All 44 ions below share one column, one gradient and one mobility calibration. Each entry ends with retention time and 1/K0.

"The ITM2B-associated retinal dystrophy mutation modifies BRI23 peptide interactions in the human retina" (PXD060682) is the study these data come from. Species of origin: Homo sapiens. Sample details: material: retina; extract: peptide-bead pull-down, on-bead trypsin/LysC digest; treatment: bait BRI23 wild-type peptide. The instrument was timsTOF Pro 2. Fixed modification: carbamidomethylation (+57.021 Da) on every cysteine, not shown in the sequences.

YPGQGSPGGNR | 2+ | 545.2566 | 7.0 min | 0.833
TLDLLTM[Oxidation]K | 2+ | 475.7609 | 31.9 min | 0.819
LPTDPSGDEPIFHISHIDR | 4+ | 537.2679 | 30.5 min | 0.834
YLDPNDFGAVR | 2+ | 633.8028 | 27.1 min | 0.927
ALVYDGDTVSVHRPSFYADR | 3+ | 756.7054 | 24.8 min | 0.980
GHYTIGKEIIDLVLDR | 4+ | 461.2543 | 41.6 min | 0.794
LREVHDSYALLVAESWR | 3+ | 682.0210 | 33.9 min | 0.985
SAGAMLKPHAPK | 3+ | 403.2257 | 8.5 min | 0.757
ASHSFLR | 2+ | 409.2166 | 9.3 min | 0.775
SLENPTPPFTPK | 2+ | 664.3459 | 23.2 min | 0.945
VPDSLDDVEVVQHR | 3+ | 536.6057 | 22.8 min | 0.824
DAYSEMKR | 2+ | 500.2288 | 8.4 min | 0.841
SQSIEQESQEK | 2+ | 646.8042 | 6.8 min | 0.912
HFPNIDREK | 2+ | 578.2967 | 10.7 min | 0.919
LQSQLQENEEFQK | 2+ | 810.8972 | 16.1 min | 1.054
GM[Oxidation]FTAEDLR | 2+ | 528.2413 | 24.4 min | 0.861
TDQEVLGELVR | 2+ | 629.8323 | 30.2 min | 0.948
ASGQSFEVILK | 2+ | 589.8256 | 29.0 min | 0.917
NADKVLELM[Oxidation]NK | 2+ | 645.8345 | 24.1 min | 0.961
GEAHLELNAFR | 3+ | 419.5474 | 23.9 min | 0.761
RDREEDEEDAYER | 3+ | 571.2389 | 7.4 min | 0.830
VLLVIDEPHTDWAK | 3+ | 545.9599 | 32.1 min | 0.895
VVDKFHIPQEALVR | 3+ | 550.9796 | 26.2 min | 0.824
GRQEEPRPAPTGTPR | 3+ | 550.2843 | 6.7 min | 0.823
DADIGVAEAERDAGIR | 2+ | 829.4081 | 25.8 min | 1.139
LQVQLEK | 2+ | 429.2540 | 15.9 min | 0.784
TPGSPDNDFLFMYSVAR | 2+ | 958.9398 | 40.9 min | 1.150
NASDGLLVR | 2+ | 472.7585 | 16.9 min | 0.822
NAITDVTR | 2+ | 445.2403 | 12.6 min | 0.788
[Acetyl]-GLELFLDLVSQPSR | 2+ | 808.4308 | 42.6 min | 1.127
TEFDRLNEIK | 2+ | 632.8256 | 19.7 min | 0.944
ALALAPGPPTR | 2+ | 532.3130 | 20.5 min | 0.873
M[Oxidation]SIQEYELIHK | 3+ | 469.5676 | 25.2 min | 0.754
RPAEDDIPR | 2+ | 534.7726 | 9.2 min | 0.870
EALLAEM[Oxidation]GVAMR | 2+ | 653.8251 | 36.1 min | 0.953
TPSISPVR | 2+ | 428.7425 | 13.1 min | 0.783
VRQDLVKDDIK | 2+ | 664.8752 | 10.8 min | 0.974
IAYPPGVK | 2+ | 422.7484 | 15.7 min | 0.807
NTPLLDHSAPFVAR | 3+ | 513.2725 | 26.7 min | 0.853
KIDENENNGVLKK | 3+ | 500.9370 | 7.4 min | 0.771
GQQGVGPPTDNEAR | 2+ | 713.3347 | 9.1 min | 0.957
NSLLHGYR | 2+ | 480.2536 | 12.6 min | 0.835
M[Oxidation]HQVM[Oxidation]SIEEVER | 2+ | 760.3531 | 20.2 min | 1.005
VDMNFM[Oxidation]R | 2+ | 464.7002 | 24.2 min | 0.787